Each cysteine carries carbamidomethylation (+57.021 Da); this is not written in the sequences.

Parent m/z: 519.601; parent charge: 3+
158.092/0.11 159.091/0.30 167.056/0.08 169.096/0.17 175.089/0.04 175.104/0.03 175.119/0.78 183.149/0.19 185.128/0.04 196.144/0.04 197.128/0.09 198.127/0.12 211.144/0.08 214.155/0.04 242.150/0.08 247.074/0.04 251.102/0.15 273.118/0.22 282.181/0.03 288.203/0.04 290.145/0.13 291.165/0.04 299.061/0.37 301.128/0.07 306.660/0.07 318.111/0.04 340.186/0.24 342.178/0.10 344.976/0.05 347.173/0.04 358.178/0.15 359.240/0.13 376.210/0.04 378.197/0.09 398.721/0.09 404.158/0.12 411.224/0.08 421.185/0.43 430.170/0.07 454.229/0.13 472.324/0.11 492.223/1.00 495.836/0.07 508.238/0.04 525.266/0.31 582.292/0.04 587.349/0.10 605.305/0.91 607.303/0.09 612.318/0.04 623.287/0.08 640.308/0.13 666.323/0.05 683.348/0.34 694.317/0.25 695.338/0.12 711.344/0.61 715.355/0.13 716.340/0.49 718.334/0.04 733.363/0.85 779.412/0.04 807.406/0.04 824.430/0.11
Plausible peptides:
* APIENWIQLAMDR: very strong
PTMs: none
Formula: C69H109N19O20S
Calculated monoisotopic mass: 1555.7817 Da
Matched intensity: 79%
Bond coverage: 11 of 12
Taxon: Ruegeria pomeroyi
Neutral mass: 1555.781 Da
Stretches of unproven order: A1-P2
Assignments: y4 = 492.223, y5 = 605.305, y6 = 733.363, y1 = 175.119, b6 = 711.344, y6-NH3 = 716.340, y3 = 421.185, a6 = 683.348, b5 = 525.266, immonium W = 159.091, b6-NH3 = 694.317, int(PIE) = 340.186, y2-NH3 = 273.118, int(PI-CO) = 183.149, b2 = 169.096, y6-H2O²⁺ = 358.178, int(PIENW) = 640.308, y2 = 290.145, int(PIEN) = 454.229, y6-H2O = 715.355, y3-NH3 = 404.158, y1-NH3 = 158.092, b7 = 824.430, int(IQ) = 242.150, b4 = 411.224, int(PI) = 211.144, int(ENW) = 430.170, int(NW) = 301.128, b7-NH3 = 807.406, int(LA) = 185.128, int(MD) = 247.074, b5-NH3 = 508.238, int(IQ-CO) = 214.155, int(AMD) = 318.111, b3 = 282.181

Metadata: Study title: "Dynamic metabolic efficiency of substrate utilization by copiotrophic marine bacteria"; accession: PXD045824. Species in the dataset: Alteromonas macleodii and Ruegeria pomeroyi DSS-3. Experimental condition: strain: DSS-3; material: cells; medium: acetate. Proteolysis: trypsin. The measurements were made on Orbitrap Fusion.